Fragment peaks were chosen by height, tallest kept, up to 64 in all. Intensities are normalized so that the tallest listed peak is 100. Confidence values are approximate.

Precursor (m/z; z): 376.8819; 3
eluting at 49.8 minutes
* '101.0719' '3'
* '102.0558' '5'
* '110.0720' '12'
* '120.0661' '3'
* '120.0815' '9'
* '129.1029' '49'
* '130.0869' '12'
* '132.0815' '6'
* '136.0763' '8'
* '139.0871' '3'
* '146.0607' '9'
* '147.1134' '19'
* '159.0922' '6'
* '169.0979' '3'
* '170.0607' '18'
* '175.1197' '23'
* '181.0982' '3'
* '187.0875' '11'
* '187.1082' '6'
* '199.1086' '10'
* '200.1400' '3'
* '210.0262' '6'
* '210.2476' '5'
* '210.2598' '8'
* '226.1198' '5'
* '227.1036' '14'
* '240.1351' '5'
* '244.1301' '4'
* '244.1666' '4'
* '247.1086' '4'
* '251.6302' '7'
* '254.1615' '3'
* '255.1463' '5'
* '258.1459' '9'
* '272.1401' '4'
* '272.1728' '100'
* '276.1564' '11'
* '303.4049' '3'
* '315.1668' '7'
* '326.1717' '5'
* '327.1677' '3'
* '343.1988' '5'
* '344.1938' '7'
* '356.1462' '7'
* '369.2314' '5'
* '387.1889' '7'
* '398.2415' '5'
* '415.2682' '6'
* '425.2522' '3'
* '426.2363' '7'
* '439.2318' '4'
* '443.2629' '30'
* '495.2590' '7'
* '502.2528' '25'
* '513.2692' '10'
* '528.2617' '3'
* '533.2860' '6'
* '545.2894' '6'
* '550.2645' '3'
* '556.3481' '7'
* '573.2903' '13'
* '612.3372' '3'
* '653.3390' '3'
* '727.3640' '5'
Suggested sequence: KTNVLAPEEK
ID confidence: 99%
PTMs: none; Cleavages seen: 6 of 9; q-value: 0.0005; From protein: AFG3 like matrix AAA peptidase subunit 2, isoform A (Afg3l2, Q8T4G5); Protein positions: 577-586; Organism: Drosophila melanogaster; Order not shown by the fragments: K1-N3, P7-E8
Fragment matches:
* '101.0719' '3' (unassigned)
* '102.0558' '5' (immonium E)
* '110.0720' '12' (unassigned)
* '120.0661' '3' (unassigned)
* '120.0815' '9' (unassigned)
* '129.1029' '49' (y1-H2O)
* '130.0869' '12' (y1-NH3)
* '132.0815' '6' (unassigned)
* '136.0763' '8' (unassigned)
* '139.0871' '3' (unassigned)
* '146.0607' '9' (unassigned)
* '147.1134' '19' (y1)
* '159.0922' '6' (unassigned)
* '169.0979' '3' (unassigned)
* '170.0607' '18' (unassigned)
* '175.1197' '23' (unassigned)
* '181.0982' '3' (unassigned)
* '187.0875' '11' (unassigned)
* '187.1082' '6' (unassigned)
* '199.1086' '10' (unassigned)
* '200.1400' '3' (unassigned)
* '210.0262' '6' (unassigned)
* '210.2476' '5' (unassigned)
* '210.2598' '8' (unassigned)
* '226.1198' '5' (unassigned)
* '227.1036' '14' (unassigned)
* '240.1351' '5' (unassigned)
* '244.1301' '4' (unassigned)
* '244.1666' '4' (unassigned)
* '247.1086' '4' (unassigned)
* '251.6302' '7' (y4 2+)
* '254.1615' '3' (unassigned)
* '255.1463' '5' (unassigned)
* '258.1459' '9' (y2-H2O)
* '272.1401' '4' (unassigned)
* '272.1728' '100' (unassigned)
* '276.1564' '11' (y2)
* '303.4049' '3' (unassigned)
* '315.1668' '7' (int(TNV))
* '326.1717' '5' (unassigned)
* '327.1677' '3' (b3-NH3)
* '343.1988' '5' (unassigned)
* '344.1938' '7' (b3)
* '356.1462' '7' (int(PEE))
* '369.2314' '5' (unassigned)
* '387.1889' '7' (y3-H2O)
* '398.2415' '5' (int(NVLA))
* '415.2682' '6' (a4)
* '425.2522' '3' (b4-H2O)
* '426.2363' '7' (b4-NH3)
* '439.2318' '4' (unassigned)
* '443.2629' '30' (b4)
* '495.2590' '7' (unassigned)
* '502.2528' '25' (y4)
* '513.2692' '10' (unassigned)
* '528.2617' '3' (unassigned)
* '533.2860' '6' (unassigned)
* '545.2894' '6' (unassigned)
* '550.2645' '3' (unassigned)
* '556.3481' '7' (b5)
* '573.2903' '13' (y5)
* '612.3372' '3' (unassigned)
* '653.3390' '3' (unassigned)
* '727.3640' '5' (unassigned)

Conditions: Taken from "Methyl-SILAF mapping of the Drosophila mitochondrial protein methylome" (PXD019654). The sample was sourced from Drosophila melanogaster. Proteolysis was carried out with trypsin. The technique used to fragment the peptides was HCD.